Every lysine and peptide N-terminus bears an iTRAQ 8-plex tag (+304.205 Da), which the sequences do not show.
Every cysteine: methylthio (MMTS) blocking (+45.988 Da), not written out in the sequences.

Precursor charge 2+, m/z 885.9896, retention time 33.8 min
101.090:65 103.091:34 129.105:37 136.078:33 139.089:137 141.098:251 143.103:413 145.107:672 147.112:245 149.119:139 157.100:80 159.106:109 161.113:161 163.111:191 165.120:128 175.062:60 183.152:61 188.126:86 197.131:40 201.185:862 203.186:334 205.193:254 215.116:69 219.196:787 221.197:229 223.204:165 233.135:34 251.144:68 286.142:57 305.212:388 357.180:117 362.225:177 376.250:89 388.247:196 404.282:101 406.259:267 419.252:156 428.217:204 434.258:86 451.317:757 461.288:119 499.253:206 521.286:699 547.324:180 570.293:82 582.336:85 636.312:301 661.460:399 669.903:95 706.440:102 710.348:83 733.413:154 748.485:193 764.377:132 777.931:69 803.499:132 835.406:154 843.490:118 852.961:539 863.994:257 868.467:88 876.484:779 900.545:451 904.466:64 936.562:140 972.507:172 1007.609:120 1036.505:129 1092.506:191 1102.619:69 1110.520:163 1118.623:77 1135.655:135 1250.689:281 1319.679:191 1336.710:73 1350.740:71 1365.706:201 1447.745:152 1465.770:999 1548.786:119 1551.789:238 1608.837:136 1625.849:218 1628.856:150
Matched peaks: y1 451.32, y6 936.56, y7 1007.61, y8 1135.66, y9 1250.69, y10 1365.71, b1 406.26, b2 521.29, b3 636.31, b4 764.38, b5 835.41, y8-NH3 1118.62, whole tag 305.21
Candidates:
- TN[Deamidated]DQATTSPVK (almost certain, 98%)
Modifications: deamidation on N2
Elemental formula: C61[13C]14H127N19[15N]2O27
Mass error: +1.5 ppm
Protein: Putative 11-S seed storage protein, plant (Lalb_Chr21g0313861, A0A6A4NGH6)
Residues: 417-427
Neutral mass: 1769.965 Da
Residues whose order the peaks leave open: T6-V10

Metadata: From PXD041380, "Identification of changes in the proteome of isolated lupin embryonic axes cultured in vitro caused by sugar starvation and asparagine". The study covers Lupinus albus and Lupinus mutabilis. Conditions of this sample: material: embryonic axes; time: 96 h in vitro culture; medium: Heller medium. Cleaved with trypsin. Note that the instrument was Q Exactive.